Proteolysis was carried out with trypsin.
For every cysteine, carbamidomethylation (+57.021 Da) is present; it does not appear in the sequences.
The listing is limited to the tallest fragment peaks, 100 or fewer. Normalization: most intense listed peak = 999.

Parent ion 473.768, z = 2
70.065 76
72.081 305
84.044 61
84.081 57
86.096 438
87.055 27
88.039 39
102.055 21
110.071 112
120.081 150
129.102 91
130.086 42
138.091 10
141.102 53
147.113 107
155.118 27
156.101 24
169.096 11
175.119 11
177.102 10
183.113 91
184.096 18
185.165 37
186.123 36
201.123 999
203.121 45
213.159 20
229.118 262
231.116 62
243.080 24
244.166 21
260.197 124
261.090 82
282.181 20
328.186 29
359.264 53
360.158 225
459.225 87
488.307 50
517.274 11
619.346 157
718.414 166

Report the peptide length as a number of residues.
Length: 8 residues.

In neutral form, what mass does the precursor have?
Computed: 945.521 Da. Method: (m/z − 1.00728) × 2.

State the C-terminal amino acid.
Lysine, K.

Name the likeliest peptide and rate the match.
DLVMEVIK
Probability: 0.99

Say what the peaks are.
147.113 y1; 260.197 y2; 359.264 y3; 488.307 y4; 619.346 y5; 718.414 y6; 229.118 b2; 328.186 b3; 459.225 b4; 129.102 y1-H2O; 130.086 y1-NH3; 88.039 a1; 201.123 a2; 185.165 int LV-CO; 203.121 int VM-CO; 213.159 int LV; 231.116 int VM; 243.080 int ME-H2O; 261.090 int ME; 360.158 int VME; 72.081 V immonium; 84.044 E-H2O immonium; 84.081 K-NH3 immonium; 86.096 L/I immonium; 102.055 E immonium

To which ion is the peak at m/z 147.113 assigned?
m/z 147.113 = y1; the last residue (K), charge 1+.

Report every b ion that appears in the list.
b2, b3 and b4.